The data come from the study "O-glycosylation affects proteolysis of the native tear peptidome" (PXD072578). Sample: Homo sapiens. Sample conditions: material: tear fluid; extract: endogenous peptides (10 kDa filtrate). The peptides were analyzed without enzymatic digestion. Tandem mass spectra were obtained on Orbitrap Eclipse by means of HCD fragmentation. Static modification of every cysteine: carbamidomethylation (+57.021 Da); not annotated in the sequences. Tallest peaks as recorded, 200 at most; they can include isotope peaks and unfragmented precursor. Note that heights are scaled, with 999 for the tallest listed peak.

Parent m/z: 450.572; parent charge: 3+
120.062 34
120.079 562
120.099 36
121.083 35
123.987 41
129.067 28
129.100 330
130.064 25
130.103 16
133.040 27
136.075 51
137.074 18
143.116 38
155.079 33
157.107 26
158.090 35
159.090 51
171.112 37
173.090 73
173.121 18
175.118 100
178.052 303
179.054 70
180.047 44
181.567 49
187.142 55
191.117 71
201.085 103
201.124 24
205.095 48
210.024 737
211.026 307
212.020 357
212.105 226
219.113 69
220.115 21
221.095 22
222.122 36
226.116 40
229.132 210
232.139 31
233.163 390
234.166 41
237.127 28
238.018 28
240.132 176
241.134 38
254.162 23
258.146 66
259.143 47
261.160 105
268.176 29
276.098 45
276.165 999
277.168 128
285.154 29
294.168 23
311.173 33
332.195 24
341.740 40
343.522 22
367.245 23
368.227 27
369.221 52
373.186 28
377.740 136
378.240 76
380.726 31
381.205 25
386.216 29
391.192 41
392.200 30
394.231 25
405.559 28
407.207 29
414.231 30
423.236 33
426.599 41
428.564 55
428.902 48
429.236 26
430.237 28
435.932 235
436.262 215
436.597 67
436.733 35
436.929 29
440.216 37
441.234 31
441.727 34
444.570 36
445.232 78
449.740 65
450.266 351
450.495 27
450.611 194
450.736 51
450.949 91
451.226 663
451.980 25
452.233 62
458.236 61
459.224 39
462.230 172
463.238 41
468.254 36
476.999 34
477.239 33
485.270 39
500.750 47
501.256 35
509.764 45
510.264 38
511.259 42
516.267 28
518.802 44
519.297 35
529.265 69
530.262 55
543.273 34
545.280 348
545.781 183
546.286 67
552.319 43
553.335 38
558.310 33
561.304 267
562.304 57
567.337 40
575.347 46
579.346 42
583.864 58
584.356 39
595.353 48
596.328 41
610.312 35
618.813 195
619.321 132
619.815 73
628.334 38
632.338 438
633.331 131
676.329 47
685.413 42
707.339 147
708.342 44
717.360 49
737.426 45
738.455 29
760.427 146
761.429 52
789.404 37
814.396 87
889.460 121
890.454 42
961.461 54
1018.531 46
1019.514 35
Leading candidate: LFAEEKAVADTR - secure
PTMs: none | Molecular formula: C59H96N16O20 | Calculated monoisotopic mass: 1348.6987 Da | Share of listed intensity explained: 42% | Bond coverage: 11 of 11 | Protein: Polymeric immunoglobulin receptor (PIGR, P01833)
Assignments: 276.17: y(2), 120.08: imm(F), 632.34: y(6), 233.16: a(2), 545.28: y(10)(2+), 561.30: y(5), 618.81: y(11)(2+), 545.78: y(10)(2+) iso1, 240.13: internal EK-H2O, 462.23: y(4), 760.43: y(7), 619.32: y(11)(2+) iso1, 277.17: y(2) iso1, 889.46: y(8), 261.16: b(2), 201.09: internal AE, 175.12: y(1), 445.23: y(8)(2+), 173.09: internal AE-CO, 191.12: internal FA-CO, 529.27: b(10)-NH3(2+), 219.11: internal FA, 546.29: y(10)(2+) iso2, 258.15: internal EK, 562.30: y(5) iso1, 761.43: y(7) iso1, 259.14: y(2)-NH3, 500.75: y(9)-H2O(2+), 1018.53: y(9), 509.76: y(9)(2+), 391.19: y(3), 234.17: a(2) iso1, 463.24: y(4) iso1, 143.12: internal AV-CO, 510.26: y(9)(2+) iso1, 241.13: internal EK-H2O iso1, 171.11: internal AV, 789.40: b(7), 444.57: parent-H2O(3+), 501.26: y(9)-H2O(2+) iso1, 158.09: y(1)-NH3, 436.73: y(8)-NH3(2+), 610.31: y(11)-NH3(2+), 121.08: imm(F) iso1, 380.73: y(7)(2+), 373.19: y(3)-H2O, 157.11: y(1)-H2O, 332.20: b(3), 220.12: internal FA iso1